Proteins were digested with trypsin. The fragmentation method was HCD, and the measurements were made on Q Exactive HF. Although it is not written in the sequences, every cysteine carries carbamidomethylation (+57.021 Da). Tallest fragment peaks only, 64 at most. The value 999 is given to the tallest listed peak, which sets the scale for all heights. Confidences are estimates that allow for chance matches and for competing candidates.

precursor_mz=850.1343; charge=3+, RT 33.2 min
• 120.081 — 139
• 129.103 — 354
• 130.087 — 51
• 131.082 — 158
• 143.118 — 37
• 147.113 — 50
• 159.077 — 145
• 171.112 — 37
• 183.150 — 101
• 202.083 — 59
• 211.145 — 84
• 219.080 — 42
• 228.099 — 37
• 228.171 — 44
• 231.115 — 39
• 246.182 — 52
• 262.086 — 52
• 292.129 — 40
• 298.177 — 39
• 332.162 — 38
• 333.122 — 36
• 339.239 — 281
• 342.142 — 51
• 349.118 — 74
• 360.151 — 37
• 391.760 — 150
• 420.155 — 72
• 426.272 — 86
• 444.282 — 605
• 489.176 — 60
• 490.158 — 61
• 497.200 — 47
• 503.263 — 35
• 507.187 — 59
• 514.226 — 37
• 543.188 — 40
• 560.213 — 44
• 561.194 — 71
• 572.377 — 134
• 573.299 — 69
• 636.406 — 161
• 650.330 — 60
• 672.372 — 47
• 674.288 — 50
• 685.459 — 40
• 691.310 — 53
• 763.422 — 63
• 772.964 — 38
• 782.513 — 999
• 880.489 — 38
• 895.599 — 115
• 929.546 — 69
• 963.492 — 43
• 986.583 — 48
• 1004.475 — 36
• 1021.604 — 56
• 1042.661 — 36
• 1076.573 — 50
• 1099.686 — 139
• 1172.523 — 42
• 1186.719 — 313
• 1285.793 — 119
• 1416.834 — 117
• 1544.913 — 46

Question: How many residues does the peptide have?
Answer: 24 residues in total.

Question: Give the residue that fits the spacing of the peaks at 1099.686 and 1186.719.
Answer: The two peaks differ by 87.033; this matches serine (S), residue mass 87.032.

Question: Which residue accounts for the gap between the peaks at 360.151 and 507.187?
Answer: Observed difference: 147.036. Matching residue: methionine (M) with oxidation. Residue mass: 147.035.

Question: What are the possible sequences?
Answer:
  SASNM[Oxidation]AIVDVKMVSGFIPLKPTVK (confidence 99%)

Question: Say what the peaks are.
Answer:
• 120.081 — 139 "imm F"
• 129.103 — 354 "y1-18"
• 130.087 — 51 "y1-17"
• 131.082 — 158 "a2"
• 143.118 — 37 "unassigned"
• 147.113 — 50 "y1"
• 159.077 — 145 "b2"
• 171.112 — 37 "unassigned"
• 183.150 — 101 "internal IP-28"
• 202.083 — 59 "internal SN"
• 211.145 — 84 "internal IP"
• 219.080 — 42 "internal M[Oxidation]A"
• 228.099 — 37 "b3-18"
• 228.171 — 44 "y2-18"
• 231.115 — 39 "internal MV"
• 246.182 — 52 "y2"
• 262.086 — 52 "internal NM[Oxidation]"
• 292.129 — 40 "internal SGF"
• 298.177 — 39 "internal PTV"
• 332.162 — 38 "internal M[Oxidation]AI"
• 333.122 — 36 "internal NM[Oxidation]A"
• 339.239 — 281 "internal PLK"
• 342.142 — 51 "b4-18"
• 349.118 — 74 "internal SNM[Oxidation]"
• 360.151 — 37 "b4"
• 391.760 — 150 "y7^2"
• 420.155 — 72 "internal ASNM[Oxidation]"
• 426.272 — 86 "y4-18"
• 444.282 — 605 "y4"
• 489.176 — 60 "b5-18"
• 490.158 — 61 "b5-17"
• 497.200 — 47 "unassigned"
• 503.263 — 35 "unassigned"
• 507.187 — 59 "b5"
• 514.226 — 37 "b6-64"
• 543.188 — 40 "unassigned"
• 560.213 — 44 "b6-18"
• 561.194 — 71 "b6-17"
• 572.377 — 134 "y5"
• 573.299 — 69 "unassigned"
• 636.406 — 161 "internal PLKPTV"
• 650.330 — 60 "unassigned"
• 672.372 — 47 "unassigned"
• 674.288 — 50 "b7-17"
• 685.459 — 40 "y6"
• 691.310 — 53 "b7"
• 763.422 — 63 "unassigned"
• 772.964 — 38 "y14^2"
• 782.513 — 999 "y7"
• 880.489 — 38 "unassigned"
• 895.599 — 115 "y8"
• 929.546 — 69 "y17^2"
• 963.492 — 43 "unassigned"
• 986.583 — 48 "unassigned"
• 1004.475 — 36 "b10"
• 1021.604 — 56 "y19^2"
• 1042.661 — 36 "y9"
• 1076.573 — 50 "unassigned"
• 1099.686 — 139 "y10"
• 1172.523 — 42 "unassigned"
• 1186.719 — 313 "y11"
• 1285.793 — 119 "y12"
• 1416.834 — 117 "y13"
• 1544.913 — 46 "y14"

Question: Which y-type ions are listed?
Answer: y1, y2, y4, y5, y6, y7, y8, y9, y10, y11, y12, y13, y14, y17 and y19.

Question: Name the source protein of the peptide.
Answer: Alpha-2-macroglobulin (A2M, P01023), residues 1374 to 1397.

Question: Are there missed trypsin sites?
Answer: missed=1; after K11.

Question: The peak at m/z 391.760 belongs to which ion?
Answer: The signal at m/z 391.760 is annotated y7^2: the last 7 residues (PLKPTVK), charge 2+.